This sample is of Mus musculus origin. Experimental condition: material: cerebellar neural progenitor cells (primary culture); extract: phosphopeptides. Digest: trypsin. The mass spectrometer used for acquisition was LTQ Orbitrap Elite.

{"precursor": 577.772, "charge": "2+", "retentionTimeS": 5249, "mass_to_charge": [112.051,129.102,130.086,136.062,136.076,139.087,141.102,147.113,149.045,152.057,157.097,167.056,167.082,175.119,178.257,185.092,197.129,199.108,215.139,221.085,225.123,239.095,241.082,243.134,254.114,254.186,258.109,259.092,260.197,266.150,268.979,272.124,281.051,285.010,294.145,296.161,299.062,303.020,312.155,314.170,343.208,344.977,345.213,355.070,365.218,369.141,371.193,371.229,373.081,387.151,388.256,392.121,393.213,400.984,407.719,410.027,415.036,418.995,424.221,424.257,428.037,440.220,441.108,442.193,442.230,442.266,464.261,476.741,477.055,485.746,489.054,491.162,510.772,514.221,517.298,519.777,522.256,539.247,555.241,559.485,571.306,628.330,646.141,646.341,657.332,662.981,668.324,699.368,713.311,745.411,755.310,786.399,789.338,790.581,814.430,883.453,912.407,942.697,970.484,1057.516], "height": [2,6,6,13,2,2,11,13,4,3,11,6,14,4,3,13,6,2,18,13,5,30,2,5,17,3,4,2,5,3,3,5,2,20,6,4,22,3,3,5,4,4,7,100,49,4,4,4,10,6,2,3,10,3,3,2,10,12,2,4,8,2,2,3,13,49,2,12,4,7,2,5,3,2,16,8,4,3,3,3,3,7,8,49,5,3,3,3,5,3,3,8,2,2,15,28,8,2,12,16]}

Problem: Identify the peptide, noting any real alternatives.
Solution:
1. ELS(ph)VEEQIK (high, 99%)

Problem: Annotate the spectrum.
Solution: {"646.341": "y5+", "215.139": "a2+", "517.298": "y4+", "814.430": "y7-H3PO4+", "147.113": "y1+", "912.407": "y7+", "628.330": "y5-H2O+", "130.086": "y1-NH3+", "129.102": "y1-H2O+", "260.197": "y2+", "225.123": "b2-H2O+", "243.134": "b2+", "371.229": "y3-NH3+", "407.719": "y7-H3PO4++", "312.155": "b3-H3PO4+", "392.121": "b3-H2O+", "745.411": "y6+", "388.256": "y3+", "464.261": "y8-H3PO4++"}